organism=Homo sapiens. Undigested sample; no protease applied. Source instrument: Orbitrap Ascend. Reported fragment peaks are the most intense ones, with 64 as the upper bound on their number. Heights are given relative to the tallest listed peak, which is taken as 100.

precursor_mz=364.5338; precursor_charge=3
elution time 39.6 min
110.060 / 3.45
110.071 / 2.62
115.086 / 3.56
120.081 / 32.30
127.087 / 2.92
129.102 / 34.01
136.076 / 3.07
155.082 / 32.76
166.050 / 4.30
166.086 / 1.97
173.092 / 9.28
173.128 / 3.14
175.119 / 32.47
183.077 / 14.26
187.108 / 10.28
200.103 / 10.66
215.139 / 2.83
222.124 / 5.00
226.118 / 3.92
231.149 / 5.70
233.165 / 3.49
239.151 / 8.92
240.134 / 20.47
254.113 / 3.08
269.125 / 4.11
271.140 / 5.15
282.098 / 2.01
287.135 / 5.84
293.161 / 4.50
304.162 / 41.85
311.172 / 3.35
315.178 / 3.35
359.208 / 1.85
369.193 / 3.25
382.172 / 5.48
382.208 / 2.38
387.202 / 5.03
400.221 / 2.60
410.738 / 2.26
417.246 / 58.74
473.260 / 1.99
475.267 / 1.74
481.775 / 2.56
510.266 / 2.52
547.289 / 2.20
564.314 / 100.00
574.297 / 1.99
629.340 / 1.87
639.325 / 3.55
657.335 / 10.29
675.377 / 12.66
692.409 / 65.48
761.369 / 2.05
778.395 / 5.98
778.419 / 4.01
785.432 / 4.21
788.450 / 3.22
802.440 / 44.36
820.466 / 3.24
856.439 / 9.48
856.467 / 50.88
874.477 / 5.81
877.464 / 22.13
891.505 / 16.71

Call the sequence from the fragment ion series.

Converting the precursor at m/z 364.5338 (3+) to neutral mass gives 1090.580 Da.

Reading the y ions from the C-terminus, with water plus a proton (19.018) as the start:
y1 175.119: +156.101 = R
y2 304.162: +129.043 = E
y3 417.246: +113.084 = L/I
y4 564.314: +147.068 = F
y5 692.409: +128.095 = K
y6 820.466: +128.057 = Q
y7 891.505: +71.039 = A
Interval from the last y ion to the full peptide (MH+): 200.08 = a gap consistent with A + E, or C + P

Reading, N- to C-terminus: [200.08 Da]AQKFLER (unresolved stretches are given as masses). Each L may be isoleucine.

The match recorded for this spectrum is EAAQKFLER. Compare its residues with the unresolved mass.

- EA: calculated 200.080, observed 200.08
Its calculated mass is 1090.577 Da, and the precursor gives 1090.580.

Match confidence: 0.99
Peak assignments:
  120.081 F immonium
  173.092 a2
  175.119 y1
  183.077 b2-H2O
  200.103 AQ internal
  254.113 b3-H2O
  271.140 AAQ internal
  287.135 y2-NH3
  304.162 y2
  382.172 b4-H2O
  400.221 y3-NH3
  410.738 y6²⁺
  417.246 y3
  473.260 y8-NH3²⁺
  475.267 AQKF internal
  481.775 y8²⁺
  510.266 b5-H2O
  547.289 y4-NH3
  564.314 y4
  657.335 b6-H2O
  675.377 y5-NH3
  692.409 y5
  820.466 y6
  874.477 y7-NH3
  891.505 y7